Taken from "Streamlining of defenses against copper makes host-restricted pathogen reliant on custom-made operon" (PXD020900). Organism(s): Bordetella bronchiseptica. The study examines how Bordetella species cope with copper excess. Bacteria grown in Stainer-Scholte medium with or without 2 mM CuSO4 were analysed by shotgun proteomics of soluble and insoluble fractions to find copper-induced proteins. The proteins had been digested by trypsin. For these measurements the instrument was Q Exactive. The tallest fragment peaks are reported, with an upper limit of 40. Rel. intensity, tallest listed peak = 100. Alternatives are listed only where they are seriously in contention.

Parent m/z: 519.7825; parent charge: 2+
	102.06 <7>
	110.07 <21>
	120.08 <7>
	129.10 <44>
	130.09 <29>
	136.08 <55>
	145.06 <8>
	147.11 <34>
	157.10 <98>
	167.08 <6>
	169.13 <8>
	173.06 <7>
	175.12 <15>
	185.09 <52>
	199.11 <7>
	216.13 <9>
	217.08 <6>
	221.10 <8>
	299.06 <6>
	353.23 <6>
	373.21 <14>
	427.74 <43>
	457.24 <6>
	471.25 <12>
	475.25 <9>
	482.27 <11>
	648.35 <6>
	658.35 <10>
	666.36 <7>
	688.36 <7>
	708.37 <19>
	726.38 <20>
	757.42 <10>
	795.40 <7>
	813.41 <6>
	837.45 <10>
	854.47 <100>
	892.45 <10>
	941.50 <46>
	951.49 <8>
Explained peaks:
ion	m/z
y1 +K	147.11
y3 +PE	373.21
y5 +RE	658.35
y6 +V	757.42
y7 +P	854.47
y7 2+	427.74
y8 +S	941.50
y8 2+	471.25
b2 +PS	185.09
b6	666.36
b8 +PE	892.45
y1-H2O	129.10
y1-NH3	130.09
y7-NH3	837.45
b2-H2O	167.08
b6-H2O	648.35
a2	157.10
int. PVR	353.23
int. PVRE	482.27
int. PVREPE	708.37
imm. E	102.06
Best match: PSPVREPEK, probability 99%
PTMs: none | Molecular formula: C45H75N13O15 | Monoisotopic mass: 1037.5506 Da | Intensity explained: 72% | Backbone bonds with an ion: 6 of 8 | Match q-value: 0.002 | Species: Bordetella bronchiseptica | Observed mass: 1037.550 Da | Peptide ends: one end was not made by the enzyme | Order not shown by the fragments: R5-E6, P7-E8